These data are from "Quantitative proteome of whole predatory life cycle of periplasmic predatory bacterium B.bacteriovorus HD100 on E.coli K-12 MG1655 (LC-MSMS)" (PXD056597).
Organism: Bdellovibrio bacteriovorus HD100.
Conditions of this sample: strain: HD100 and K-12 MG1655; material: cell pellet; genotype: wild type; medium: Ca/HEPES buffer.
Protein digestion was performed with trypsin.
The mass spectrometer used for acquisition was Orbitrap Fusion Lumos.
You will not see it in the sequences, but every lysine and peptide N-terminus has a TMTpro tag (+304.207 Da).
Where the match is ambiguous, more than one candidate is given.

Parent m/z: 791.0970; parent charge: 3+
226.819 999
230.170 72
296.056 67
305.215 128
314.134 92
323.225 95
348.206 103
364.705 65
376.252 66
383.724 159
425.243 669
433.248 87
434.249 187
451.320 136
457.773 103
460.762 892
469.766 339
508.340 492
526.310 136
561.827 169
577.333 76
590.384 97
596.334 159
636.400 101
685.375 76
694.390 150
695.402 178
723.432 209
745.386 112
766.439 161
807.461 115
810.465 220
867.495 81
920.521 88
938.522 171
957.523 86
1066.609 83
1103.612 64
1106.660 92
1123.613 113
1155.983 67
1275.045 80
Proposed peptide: GAYVATALAEYFSSQGK - 99%
Modified residues: only the fixed ones
Calculated mass: 2370.2717 Da
Mass error: -1.0 ppm
Cleavages seen: 11 of 16
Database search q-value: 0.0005
Protein match: Flagellum-specific ATP synthase (fliI, Q6MHY3)
Position in protein: 236-252
Species: Bdellovibrio bacteriovorus
Neutral mass: 2370.269 Da
Fragment annotation:
- y2, 508.34
- y5, 810.47
- y4, 723.43
- b4, 695.40
- b7, 938.52
- b5, 766.44
- b3, 596.33
- y1, 451.32
- cleaved tag, 305.22
- y3, 636.40
- b7-H2O, 920.52
- y6, 957.52
- b6, 867.50